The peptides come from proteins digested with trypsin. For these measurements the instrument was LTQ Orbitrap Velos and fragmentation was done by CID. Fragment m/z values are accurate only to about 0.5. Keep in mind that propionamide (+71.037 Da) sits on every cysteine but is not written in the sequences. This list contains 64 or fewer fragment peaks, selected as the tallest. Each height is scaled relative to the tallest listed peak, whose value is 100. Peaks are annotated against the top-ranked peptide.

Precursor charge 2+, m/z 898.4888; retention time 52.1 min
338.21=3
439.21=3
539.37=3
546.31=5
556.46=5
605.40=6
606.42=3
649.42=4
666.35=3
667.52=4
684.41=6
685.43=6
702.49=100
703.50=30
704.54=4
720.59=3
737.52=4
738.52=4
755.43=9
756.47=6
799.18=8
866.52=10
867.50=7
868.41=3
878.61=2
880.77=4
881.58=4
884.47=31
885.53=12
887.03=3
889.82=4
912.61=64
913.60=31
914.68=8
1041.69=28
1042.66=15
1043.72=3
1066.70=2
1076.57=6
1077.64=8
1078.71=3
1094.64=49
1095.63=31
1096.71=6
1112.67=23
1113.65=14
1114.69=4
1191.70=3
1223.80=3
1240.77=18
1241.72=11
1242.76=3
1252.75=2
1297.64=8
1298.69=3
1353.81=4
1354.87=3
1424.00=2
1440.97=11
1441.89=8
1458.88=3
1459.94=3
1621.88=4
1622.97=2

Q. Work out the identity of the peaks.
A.
y5+: 605.40
y6+ +P: 702.49
y8+ +PL: 912.61
y9+ +E: 1041.69
y10+ +A: 1112.67
y11+ +Q: 1240.77
y12+ +L: 1353.81
y13+ +S: 1440.97
y15++ +GV: 799.18
b6+: 556.46
b8+ +QA: 755.43
b9+ +E: 884.47
b11+ +PL: 1094.64
b12+ +P: 1191.70
b15+ +PGL: 1458.88
b16+ +Y: 1621.88
y11-NH3+: 1223.80
b6-NH3+: 539.37
b7-H2O+: 666.35
b7-NH3+: 667.52
b8-H2O+: 737.52
b8-NH3+: 738.52
b9-H2O+: 866.52
b11-H2O+: 1076.57
b11-NH3+: 1077.64
a11+: 1066.70
y5+ iso1: 606.42
y6+ iso1: 703.50
b8+ iso1: 756.47
b9+ iso1: 885.53
y8+ iso1: 913.60
y9+ iso1: 1042.66
b11-NH3+ iso1: 1078.71
b11+ iso1: 1095.63
y10+ iso1: 1113.65
y11+ iso1: 1241.72
y12+ iso1: 1354.87
b15+ iso1: 1459.94
b16+ iso1: 1622.97

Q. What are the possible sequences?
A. AQGVSLQAEPLPPGLYR (confident, 99%)

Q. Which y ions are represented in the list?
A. y5, y6, y8, y9, y10, y11, y12, y13 and y15.